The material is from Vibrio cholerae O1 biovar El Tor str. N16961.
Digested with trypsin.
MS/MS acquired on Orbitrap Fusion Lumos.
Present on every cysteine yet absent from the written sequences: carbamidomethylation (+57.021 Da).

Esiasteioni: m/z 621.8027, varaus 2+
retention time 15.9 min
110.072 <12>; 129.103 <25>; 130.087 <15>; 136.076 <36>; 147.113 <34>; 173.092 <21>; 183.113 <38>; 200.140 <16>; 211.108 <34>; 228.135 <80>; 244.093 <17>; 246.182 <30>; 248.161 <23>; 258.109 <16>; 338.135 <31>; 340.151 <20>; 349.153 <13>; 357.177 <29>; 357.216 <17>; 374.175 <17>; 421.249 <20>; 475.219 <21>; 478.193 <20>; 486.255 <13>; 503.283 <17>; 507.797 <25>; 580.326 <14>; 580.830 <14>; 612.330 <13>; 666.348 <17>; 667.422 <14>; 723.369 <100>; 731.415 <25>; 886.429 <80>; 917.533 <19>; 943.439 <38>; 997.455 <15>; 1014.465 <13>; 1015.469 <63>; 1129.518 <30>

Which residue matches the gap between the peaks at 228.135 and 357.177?
The match is glutamate (E): gap 129.042, residue mass 129.043.

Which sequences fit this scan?
- LNEYGYQEVK: 0.99

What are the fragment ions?
ion	m/z
y6	723.369
y7	886.429
b2	228.135
y8	1015.469
imm Y	136.076
y1	147.113
b2-NH3	211.108
y2	246.182
y9	1129.518
b3	357.177
y1-H2O	129.103
int. GYQE	478.193
b3-NH3	340.151
y4	503.283
int. NE	244.093
y3-H2O	357.216
y5	666.348
a2	200.140
int. QE	258.109
y8-H2O	997.455
y1-NH3	130.087
y4-NH3	486.255
int. GYQ	349.153

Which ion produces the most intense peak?
m/z 723.369 is assigned as y6, that is, the last 6 residues (GYQEVK), charge 1+.

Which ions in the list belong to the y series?
y1, y2, y4, y5, y6, y7, y8 and y9.

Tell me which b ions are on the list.
b2 and b3.

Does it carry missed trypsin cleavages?
Zero.